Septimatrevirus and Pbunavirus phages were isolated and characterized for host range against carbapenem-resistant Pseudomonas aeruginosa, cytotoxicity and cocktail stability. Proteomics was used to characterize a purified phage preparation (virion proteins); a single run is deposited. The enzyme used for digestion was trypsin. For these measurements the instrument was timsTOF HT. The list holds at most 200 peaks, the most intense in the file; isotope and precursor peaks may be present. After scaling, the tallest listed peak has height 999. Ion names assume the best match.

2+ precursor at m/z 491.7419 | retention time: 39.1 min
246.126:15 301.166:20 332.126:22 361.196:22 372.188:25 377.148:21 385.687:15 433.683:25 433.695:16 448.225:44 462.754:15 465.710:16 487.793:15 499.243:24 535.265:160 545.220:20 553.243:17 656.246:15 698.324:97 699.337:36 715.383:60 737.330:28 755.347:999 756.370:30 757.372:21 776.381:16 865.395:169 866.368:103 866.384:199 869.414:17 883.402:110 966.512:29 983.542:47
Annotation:
- 361.196: y2
- 433.695: y7-17(2+)
- 448.225: b4
- 535.265: y4
- 698.324: y5
- 737.330: y6-18
- 755.347: y6
- 865.395: y7-18
- 866.384: y7-17
- 883.402: y7
Proposed peptides:
- VQGYSSWR | 0.99
Mods: none; Monoisotopic mass: 981.4668 Da; Mass error: +2.5 ppm; Share of listed intensity explained: 75%; Bond coverage: 5 of 7; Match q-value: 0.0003; Protein: Terminase small subunit (A0A6M4B776); Residues the ladder does not order: W7-R8